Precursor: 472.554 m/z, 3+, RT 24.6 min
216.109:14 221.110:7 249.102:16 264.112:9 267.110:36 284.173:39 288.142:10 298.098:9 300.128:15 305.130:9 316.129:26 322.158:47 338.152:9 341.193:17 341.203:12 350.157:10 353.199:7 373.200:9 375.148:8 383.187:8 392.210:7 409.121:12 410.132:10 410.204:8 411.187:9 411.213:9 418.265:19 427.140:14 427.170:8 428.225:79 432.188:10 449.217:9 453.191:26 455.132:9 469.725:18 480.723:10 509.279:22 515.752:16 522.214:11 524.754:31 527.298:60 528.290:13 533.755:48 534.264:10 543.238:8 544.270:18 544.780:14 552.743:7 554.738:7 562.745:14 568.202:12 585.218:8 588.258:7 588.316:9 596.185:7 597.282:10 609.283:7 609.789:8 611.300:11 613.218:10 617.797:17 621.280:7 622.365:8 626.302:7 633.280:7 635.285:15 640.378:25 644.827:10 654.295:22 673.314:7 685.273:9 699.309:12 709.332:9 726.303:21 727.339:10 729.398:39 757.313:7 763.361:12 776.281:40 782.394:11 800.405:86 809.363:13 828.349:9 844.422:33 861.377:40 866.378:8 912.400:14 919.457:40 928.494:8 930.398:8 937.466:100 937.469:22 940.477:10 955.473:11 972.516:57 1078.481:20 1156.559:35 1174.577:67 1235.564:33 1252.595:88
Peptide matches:
- YWEHC[+57.0215]LVSGHK (firm)
PTMs: carbamidomethylation on C5
Monoisotopic mass: 1414.6452 Da
Explained intensity: 48%
Stretches of unproven order: none
Fragment matches: 284.173 (y2), 341.193 (y3), 428.225 (y4), 527.298 (y5), 640.378 (y6), 800.405 (y7), 937.466 (y8), 533.755 (y9^2), 1252.595 (y10), 350.157 (b2), 776.281 (b5), 635.285 (b10^2), 509.279 (y5-18), 622.365 (y6-18), 782.394 (y7-18), 919.457 (y8-18), 524.754 (y9-18^2), 1235.564 (y10-17), 617.797 (y10-18^2), 322.158 (a2), 267.110 (internal EH), 298.098 (internal HC[+57.0215]), 316.129 (internal WE), 427.140 (internal EHC[+57.0215]), 453.191 (internal WEH), 613.218 (internal WEHC[+57.0215])

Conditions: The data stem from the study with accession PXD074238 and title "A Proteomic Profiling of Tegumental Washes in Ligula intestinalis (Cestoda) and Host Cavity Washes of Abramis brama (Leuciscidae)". The sample: extract: PBS wash with protease inhibitors. The digest was prepared with trypsin. MS/MS acquired on timsTOF Pro.